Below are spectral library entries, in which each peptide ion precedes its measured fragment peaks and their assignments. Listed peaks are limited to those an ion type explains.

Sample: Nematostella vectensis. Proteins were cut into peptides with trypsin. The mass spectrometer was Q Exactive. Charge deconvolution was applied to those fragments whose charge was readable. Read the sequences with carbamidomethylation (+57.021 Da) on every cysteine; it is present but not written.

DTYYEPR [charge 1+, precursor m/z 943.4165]
mass:136.076 intensity:6 id:imm Y
mass:175.119 intensity:8 id:y1
mass:217.081 intensity:1 id:b2
mass:254.160 intensity:1 id:y2-H2O
mass:265.119 intensity:1 id:int TY
mass:272.171 intensity:100 id:y2
mass:380.145 intensity:6 id:b3
mass:401.213 intensity:2 id:y3
mass:543.205 intensity:3 id:b4
mass:564.273 intensity:1 id:y4
mass:672.252 intensity:5 id:b5
mass:828.387 intensity:70 id:y6
mass:925.407 intensity:9 id:prec-H2O
mass:926.392 intensity:10 id:prec-NH3
Assignment confidence: 99%

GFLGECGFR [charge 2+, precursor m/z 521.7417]
mass:84.045 intensity:4 id:imm E-H2O
mass:86.097 intensity:100 id:imm L/I
mass:102.055 intensity:3 id:imm E
mass:120.081 intensity:40 id:imm F
mass:133.043 intensity:2 id:imm C(cam)
mass:143.118 intensity:2 id:int LG-CO
mass:158.093 intensity:2 id:y1-NH3
mass:171.113 intensity:6 id:int LG
mass:175.119 intensity:10 id:y1
mass:177.102 intensity:47 id:a2
mass:187.071 intensity:2 id:int GE
mass:205.097 intensity:30 id:b2
mass:233.165 intensity:5 id:int FL-CO
mass:261.160 intensity:2 id:int FL
mass:318.181 intensity:2 id:b3
mass:379.208 intensity:6 id:y3
mass:539.239 intensity:13 id:y4
mass:668.283 intensity:9 id:y5
mass:725.303 intensity:60 id:y6
mass:838.385 intensity:25 id:y7
Assignment confidence: 99%

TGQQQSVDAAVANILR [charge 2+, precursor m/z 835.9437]
mass:159.077 intensity:12 id:b2
mass:175.119 intensity:19 id:y1
mass:186.087 intensity:11 id:int GQ
mass:257.124 intensity:23 id:int QQ
mass:269.125 intensity:3 id:b3-H2O
mass:287.135 intensity:31 id:b3
mass:288.203 intensity:11 id:y2
mass:313.186 intensity:2 id:int AAVA
mass:314.146 intensity:2 id:int GQQ
mass:397.180 intensity:3 id:b4-H2O
mass:398.167 intensity:7 id:b4-NH3
mass:401.288 intensity:4 id:y3
mass:415.193 intensity:23 id:b4
mass:515.329 intensity:9 id:y4
mass:525.245 intensity:3 id:b5-H2O
mass:526.231 intensity:6 id:b5-NH3
mass:543.252 intensity:10 id:b5
mass:586.368 intensity:38 id:y5
mass:612.271 intensity:3 id:b6-H2O
mass:630.282 intensity:3 id:b6
mass:685.436 intensity:20 id:y6
mass:711.346 intensity:4 id:b7-H2O
mass:756.474 intensity:34 id:y7
mass:827.512 intensity:50 id:y8
mass:942.534 intensity:100 id:y9
mass:1041.604 intensity:32 id:y10
mass:1111.620 intensity:3 id:y11-NH3
mass:1128.635 intensity:100 id:y11
mass:1238.683 intensity:22 id:y12-H2O
mass:1256.697 intensity:49 id:y12
mass:1366.742 intensity:22 id:y13-H2O
mass:1367.727 intensity:8 id:y13-NH3
mass:1384.751 intensity:17 id:y13
Assignment confidence: 99%